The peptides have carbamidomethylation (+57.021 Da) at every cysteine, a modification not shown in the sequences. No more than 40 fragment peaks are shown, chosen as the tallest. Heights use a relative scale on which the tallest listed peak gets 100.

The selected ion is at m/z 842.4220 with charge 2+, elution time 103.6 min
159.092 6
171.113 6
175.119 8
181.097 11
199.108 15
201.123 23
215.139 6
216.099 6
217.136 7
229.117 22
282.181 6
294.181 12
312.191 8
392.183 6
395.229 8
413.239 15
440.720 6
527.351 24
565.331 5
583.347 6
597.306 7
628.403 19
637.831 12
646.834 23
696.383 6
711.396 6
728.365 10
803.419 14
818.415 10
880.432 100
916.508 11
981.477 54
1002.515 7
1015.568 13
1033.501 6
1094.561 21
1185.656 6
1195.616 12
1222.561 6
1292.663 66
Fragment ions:
175.119,y1+
880.432,y8+
440.720,y8++
981.477,y9+
1094.561,y10+
1195.616,y11+
1292.663,y12+
646.834,y12++
728.365,y13++
229.117,b2+
392.183,b3+
637.831,y12-H2O++
201.123,a2+
171.113,internal-PT-CO
181.097,internal-PT-H2O
199.108,internal-PT
215.139,internal-TL
294.181,internal-PTL-H2O
312.191,internal-PTL
413.239,internal-PTLT
Sequence: DLYPTLTPMATAYAR
Estimated probability: 99%
Other possibilities: none in contention
Modifications: none; Formula: C76H118N18O23S; Calculated mass: 1682.8338 Da; Bond coverage: 7 of 14; From protein: Bifunctional purine biosynthesis protein ATIC (Atic, G3I1V4); Species: Cricetulus griseus; Neutral mass: 1682.829 Da; Peptide ends: one end was not made by the enzyme; Order not fixed by the main ion series: D1-L2, P8-A14

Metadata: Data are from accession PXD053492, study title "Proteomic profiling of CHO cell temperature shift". The analysed material came from Cricetulus griseus. Recorded for this sample: strain: CHO-K1 (monoclonal antibody producing); material: cells; medium: SFM-II; treatment: 37 °C (no shift). Digested with trypsin. MS2 spectra: HCD, acquired on Orbitrap Eclipse.